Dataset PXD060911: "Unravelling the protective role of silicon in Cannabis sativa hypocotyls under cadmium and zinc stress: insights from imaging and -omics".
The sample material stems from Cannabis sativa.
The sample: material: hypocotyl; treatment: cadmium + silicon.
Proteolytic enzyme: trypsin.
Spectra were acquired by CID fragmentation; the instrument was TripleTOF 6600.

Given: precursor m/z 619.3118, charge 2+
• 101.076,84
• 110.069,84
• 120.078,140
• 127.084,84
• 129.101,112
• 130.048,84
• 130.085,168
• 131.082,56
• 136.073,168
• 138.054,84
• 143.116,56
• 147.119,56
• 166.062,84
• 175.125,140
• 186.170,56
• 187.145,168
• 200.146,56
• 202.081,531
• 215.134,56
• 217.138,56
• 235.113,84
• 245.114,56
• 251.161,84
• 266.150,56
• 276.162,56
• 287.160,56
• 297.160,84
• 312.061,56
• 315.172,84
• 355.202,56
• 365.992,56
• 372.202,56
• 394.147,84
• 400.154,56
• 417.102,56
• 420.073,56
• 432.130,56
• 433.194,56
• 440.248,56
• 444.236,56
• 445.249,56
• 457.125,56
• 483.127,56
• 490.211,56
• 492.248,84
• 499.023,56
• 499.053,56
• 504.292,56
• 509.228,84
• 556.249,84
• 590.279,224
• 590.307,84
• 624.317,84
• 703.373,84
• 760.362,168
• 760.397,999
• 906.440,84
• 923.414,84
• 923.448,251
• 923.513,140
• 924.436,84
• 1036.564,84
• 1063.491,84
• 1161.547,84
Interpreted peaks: 276.162 y(2), 590.279 y(5), 703.373 y(6), 760.397 y(7), 923.448 y(8), 202.081 b(2), 315.172 b(3), 1063.491 b(10), 906.440 y(8)-NH3, 297.160 b(3)-H2O, 136.073 Imm-Y
Potential peptides:
  SNLYGLGEQTR, probability 99%
PTMs: none
Chemical formula: C52H84N16O19
Bonds covered: 7 of 10
Precursor neutral mass: 1236.609 Da